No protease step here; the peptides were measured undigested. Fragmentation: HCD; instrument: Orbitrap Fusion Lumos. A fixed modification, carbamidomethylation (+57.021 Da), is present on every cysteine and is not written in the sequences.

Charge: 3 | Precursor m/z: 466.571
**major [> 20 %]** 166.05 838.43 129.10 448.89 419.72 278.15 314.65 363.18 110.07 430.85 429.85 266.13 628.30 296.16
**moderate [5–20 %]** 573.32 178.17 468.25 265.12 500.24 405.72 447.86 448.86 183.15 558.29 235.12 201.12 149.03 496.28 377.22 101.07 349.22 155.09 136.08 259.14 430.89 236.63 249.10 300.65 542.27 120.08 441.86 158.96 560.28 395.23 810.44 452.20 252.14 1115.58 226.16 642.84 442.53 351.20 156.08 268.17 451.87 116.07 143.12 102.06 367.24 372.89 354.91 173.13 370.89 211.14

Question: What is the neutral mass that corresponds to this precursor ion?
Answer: Evaluating 3 × (m/z − 1.00728) gives 1396.691 Da.

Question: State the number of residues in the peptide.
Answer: 12 amino acid residues.

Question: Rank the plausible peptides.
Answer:
1) HQPHQPLPPTVM[Oxidation] | confident, 99%

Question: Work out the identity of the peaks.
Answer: 166.05 is y1, 265.12 is y2, 560.28 is y5, 266.13 is b2, 363.18 is b3, 500.24 is b4, 628.30 is b5, 314.65 is b5(2+), 838.43 is b7, 419.72 is b7(2+), 468.25 is b8(2+), 102.06 is y1-CH4SO, 201.12 is y2-CH4SO, 496.28 is y5-CH4SO, 542.27 is y5-H2O, 249.10 is b2-NH3, 1115.58 is b10-H2O, 558.29 is b10-H2O(2+), 810.44 is a7, 183.15 is int(PL-CO), 211.14 is int(PL), 235.12 is int(PH), 278.15 is int(PPT-H2O), 296.16 is int(PPT), 395.23 is int(PPTV), 573.32 is int(PHQPL), 101.07 is Q immonium, 110.07 is H immonium

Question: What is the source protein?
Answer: Beta-casein (CSN2, P02666, Bos taurus), residues 160 to 171.